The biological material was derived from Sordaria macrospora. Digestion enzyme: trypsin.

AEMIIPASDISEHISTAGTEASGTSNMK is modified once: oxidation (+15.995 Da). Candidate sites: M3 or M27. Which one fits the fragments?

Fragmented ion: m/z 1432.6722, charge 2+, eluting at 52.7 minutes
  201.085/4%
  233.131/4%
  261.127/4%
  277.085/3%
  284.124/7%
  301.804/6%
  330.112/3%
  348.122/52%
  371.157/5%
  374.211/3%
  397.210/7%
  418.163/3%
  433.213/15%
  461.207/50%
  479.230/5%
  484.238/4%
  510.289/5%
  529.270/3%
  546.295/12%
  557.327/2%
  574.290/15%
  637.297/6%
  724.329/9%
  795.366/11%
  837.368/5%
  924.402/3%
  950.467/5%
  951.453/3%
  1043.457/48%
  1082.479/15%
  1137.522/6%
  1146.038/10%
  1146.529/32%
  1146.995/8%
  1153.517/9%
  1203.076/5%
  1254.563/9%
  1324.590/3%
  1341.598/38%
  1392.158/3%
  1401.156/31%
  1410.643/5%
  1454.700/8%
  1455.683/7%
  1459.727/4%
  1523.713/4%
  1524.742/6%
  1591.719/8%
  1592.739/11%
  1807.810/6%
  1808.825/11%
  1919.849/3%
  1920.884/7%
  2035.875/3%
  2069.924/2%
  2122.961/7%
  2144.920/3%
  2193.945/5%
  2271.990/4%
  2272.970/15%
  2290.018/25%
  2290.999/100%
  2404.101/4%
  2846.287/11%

Modification at M3 explains b3 at 348.122, b4 at 461.207 and y14 at 1341.598; modification at M27 does not. Answer: M3 (AEM(ox)IIPASDISEHISTAGTEASGTSNMK).

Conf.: 0.99
Ion assignments: b2 201.09 | y2-17 261.13 | internal EM(ox) 277.09 | b3-64 284.12 | b3-18 330.11 | b3 348.12 | internal PASD 371.16 | internal M(ox)II 374.21 | b4-64 397.21 | a4 433.21 | b4 461.21 | y4 479.23 | internal PASDI 484.24 | b5-64 510.29 | a5 546.30 | b5 574.29 | y6 637.30 | y7 724.33 | y8 795.37 | y9 924.40 | y11 1082.48 | y23-17^2+ 1137.52 | y23^2+ 1146.04 | y12 1153.52 | y13 1254.56 | y14-17 1324.59 | y14 1341.60 | b13 1410.64 | y15 1454.70 | b14 1523.71 | y16 1591.72 | b15-18 1592.74 | y18 1807.81 | y18 13C 1808.83 | y19 1920.88 | y21 2122.96 | y24 2404.10